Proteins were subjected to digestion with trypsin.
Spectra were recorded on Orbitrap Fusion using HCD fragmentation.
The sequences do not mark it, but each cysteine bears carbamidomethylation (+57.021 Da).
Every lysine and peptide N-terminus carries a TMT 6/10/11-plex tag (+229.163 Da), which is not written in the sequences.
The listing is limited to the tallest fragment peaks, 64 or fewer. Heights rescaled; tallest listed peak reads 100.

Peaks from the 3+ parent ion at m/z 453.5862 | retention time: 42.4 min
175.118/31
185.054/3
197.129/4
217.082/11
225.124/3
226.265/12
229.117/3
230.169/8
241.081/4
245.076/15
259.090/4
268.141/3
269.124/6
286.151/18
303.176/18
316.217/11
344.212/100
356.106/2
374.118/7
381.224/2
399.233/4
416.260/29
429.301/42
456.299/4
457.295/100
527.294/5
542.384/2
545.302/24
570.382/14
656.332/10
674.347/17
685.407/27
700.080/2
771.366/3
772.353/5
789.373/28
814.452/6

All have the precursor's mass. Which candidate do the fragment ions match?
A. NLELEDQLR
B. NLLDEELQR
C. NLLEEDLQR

Choice B, NLLDEELQR.

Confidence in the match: confident, 99%
Assignments: {"175.118": "y1 +R", "303.176": "y2 +Q", "416.260": "y3 +L", "545.302": "y4 +E", "674.347": "y5 +E", "789.373": "y6 +D", "344.212": "b1 +N", "457.295": "b2 +L", "570.382": "b3 +L", "685.407": "b4 +D", "814.452": "b5 +E", "286.151": "y2-17", "399.233": "y3-17", "527.294": "y4-18", "656.332": "y5-18", "771.366": "y6-18", "772.353": "y6-17", "316.217": "a1", "429.301": "a2", "542.384": "a3", "217.082": "internal DE-28", "229.117": "internal LD", "241.081": "internal EE-18", "245.076": "internal DE", "259.090": "internal EE", "356.106": "internal DEE-18", "374.118": "internal DEE", "230.169": "intact tag"}